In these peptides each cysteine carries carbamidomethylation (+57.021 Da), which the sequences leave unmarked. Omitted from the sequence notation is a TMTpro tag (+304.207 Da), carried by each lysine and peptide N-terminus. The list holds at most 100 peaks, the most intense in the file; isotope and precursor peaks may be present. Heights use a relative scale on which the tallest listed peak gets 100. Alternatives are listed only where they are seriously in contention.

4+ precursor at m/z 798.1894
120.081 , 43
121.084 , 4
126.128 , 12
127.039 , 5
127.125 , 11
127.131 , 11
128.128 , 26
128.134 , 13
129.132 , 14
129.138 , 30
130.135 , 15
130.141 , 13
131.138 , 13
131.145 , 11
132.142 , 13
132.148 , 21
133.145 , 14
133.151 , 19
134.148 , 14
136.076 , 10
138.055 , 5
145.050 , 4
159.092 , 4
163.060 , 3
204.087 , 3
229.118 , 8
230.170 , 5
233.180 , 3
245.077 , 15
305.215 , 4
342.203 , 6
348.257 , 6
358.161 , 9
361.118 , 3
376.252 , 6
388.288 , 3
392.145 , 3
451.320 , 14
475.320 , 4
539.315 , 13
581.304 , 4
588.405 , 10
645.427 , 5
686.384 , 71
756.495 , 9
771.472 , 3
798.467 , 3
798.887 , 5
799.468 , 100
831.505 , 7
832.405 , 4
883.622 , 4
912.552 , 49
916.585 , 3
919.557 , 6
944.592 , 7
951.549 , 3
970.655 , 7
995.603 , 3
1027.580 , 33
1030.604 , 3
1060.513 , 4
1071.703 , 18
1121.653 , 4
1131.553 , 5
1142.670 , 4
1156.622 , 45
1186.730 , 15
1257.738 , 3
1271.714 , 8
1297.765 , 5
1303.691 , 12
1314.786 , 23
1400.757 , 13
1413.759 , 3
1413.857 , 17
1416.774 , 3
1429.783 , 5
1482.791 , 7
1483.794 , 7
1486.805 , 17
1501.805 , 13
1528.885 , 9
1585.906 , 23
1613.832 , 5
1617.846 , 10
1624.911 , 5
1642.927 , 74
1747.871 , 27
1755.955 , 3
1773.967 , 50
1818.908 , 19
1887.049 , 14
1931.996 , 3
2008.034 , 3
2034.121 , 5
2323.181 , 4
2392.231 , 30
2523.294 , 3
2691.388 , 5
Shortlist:
- AYFILDEFLMGGDVQDTSKK - 99%
Modified residues: only the fixed ones
Chemical formula: C127[13C]21H232N26[15N]6O42S
Theoretical neutral mass: 3188.7249 Da
Mass error: +1.1 ppm
Observed mass: 3188.728 Da
Fragment ions:
mz,ion
120.081,immonium F
121.084,immonium F 13C
126.128,reporter
127.125,reporter
127.131,reporter
128.128,reporter
128.134,reporter
129.132,reporter
129.138,reporter
130.135,reporter
130.141,reporter
131.138,reporter
131.145,reporter
132.142,reporter
132.148,reporter
133.145,reporter
133.151,reporter
134.148,reporter
136.076,immonium Y
229.118,internal LD
245.077,internal DE
305.215,intact tag
342.203,internal ILD
348.257,a1
358.161,internal LDE
361.118,internal MGGD
376.252,b1
392.145,internal DEF
451.320,y1
539.315,b2
686.384,b3
883.622,y2
912.552,b5
970.655,y3
1027.580,b6
1071.703,y4
1156.622,b7
1186.730,y5
1297.765,y6-NH3
1303.691,b8
1314.786,y6
1413.857,y7
1416.774,b9
1528.885,y8
1585.906,y9
1624.911,y10-H2O
1642.927,y10
1755.955,y11-H2O
1773.967,y11
1887.049,y12
2034.121,y13

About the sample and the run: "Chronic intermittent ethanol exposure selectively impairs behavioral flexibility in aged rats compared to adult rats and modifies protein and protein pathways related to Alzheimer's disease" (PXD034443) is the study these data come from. The sample originates from Rattus norvegicus. Sample details: material: hippocampus; time: young adult (8 weeks old at start); tmt mix: ethanol gavage and water gavage rats; fraction: 10. Peptides were generated by digestion with trypsin. The mass spectrometer used for acquisition was Q Exactive HF.